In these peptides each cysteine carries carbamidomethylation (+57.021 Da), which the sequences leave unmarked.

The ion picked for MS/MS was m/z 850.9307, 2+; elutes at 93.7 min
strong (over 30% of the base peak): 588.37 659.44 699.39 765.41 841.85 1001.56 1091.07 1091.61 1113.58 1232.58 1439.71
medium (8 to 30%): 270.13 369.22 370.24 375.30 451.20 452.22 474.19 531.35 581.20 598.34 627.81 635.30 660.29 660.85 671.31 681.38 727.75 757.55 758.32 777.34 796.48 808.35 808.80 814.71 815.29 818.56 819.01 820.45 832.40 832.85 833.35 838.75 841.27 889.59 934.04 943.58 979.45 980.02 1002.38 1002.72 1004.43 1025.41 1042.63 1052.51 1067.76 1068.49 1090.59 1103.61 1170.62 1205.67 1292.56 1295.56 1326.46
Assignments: y6 = 588.37, y15^2+ = 765.41, y7 = 659.44, y12 = 1232.58, parent-18^2+ = 841.85, b15 = 1439.71, b11 = 1113.58, y5 = 531.35, y11 = 1103.61, y10 = 1004.43, y3 = 375.30, b10 = 1042.63, b6-17 = 581.20, y7 13C = 660.29, b12 = 1170.62, y9 = 889.59, b9 = 943.58, b5-17 = 452.22, b10-17 = 1025.41, y4 = 474.19, b4 = 370.24, b5-18 = 451.20, b6 = 598.34
Candidate peptides:
- GNPTVEVDMVAGGVLSR 0.99
PTMs: none | Formula: C71H121N21O25S | Monoisotopic mass: 1699.8563 Da | Mass error: -5.6 ppm | Explained intensity: 43% | Bonds covered: 13 of 16 | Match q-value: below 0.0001 | Protein: phosphopyruvate hydratase (AB1Y20_018070, A0AB34JN10) | Position in protein: 90-106 | Species: Prymnesium parvum | Observed mass: 1699.847 Da | Stretches of unproven order: G1-N2, P3-T4, S16-R17

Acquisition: Organism: Prymnesium parvum. Sample conditions: strain: 12B1; material: lyophilized cell pellet; extract: tryptic peptides (urea/SDS lysate). Proteolytic enzyme: trypsin. Tandem mass spectra were obtained on Orbitrap Fusion by means of CID fragmentation. Fragment tolerance: 0.5 m/z.